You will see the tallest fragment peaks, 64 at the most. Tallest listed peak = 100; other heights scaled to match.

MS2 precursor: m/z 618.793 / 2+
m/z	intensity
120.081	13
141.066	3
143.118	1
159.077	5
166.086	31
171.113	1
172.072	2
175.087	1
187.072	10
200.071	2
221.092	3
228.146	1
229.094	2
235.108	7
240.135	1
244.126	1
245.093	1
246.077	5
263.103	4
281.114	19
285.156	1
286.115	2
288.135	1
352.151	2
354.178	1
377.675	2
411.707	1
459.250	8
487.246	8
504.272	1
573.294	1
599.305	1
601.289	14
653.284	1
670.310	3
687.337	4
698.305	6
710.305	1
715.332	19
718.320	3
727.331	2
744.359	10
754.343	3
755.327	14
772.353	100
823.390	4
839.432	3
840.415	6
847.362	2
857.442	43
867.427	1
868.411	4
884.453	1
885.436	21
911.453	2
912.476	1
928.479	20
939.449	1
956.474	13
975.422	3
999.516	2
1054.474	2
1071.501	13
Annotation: 120.081 = imm(F), 143.118 = internal GI-CO, 159.077 = internal AD-CO, 166.086 = y1, 171.113 = internal GI, 172.072 = internal NG, 187.072 = internal AD, 228.146 = b2, 229.094 = internal NN, 263.103 = y2-H2O, 281.114 = y2, 285.156 = internal NGI, 286.115 = internal NNG, 352.151 = y3, 377.675 = b7-H2O^2, 459.250 = a4, 487.246 = b4, 573.294 = a5, 601.289 = b5, 687.337 = a6, 698.305 = b6-NH3, 715.332 = b6, 744.359 = a7, 754.343 = b7-H2O, 755.327 = b7-NH3, 772.353 = b7, 857.442 = a8, 867.427 = b8-H2O, 868.411 = b8-NH3, 885.436 = b8, 928.479 = a9, 939.449 = b9-NH3, 956.474 = b9, 1054.474 = b10-NH3, 1071.501 = b10
Leading candidate: RAC[Carbamidomethyl]VNNGIADF, near certain
Chemical formula: C51H81N17O17S
Intensity explained: 86%
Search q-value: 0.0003
Order not fixed by the main ion series: R1-A2, C3-V4

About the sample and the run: The sample comes from Caenorhabditis elegans. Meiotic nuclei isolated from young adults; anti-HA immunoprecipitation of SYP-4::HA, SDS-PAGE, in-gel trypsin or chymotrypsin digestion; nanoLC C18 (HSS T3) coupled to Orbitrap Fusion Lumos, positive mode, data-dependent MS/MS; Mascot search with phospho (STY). Sample details: strain: syp-4::ha(ie29); gfp::cosa-1(meIs8); genotype: HA-tagged SYP-4, GFP-tagged COSA-1; material: meiotic nuclei from germline; time: young adult (48 hours after L1); medium: peptone-enriched nematode growth medium with E. coli OP50; treatment: bait: anti-HA antibody (SYP-4::HA); extract: anti-HA immunoprecipitation, in-gel digestion. Cleaved with chymotrypsin.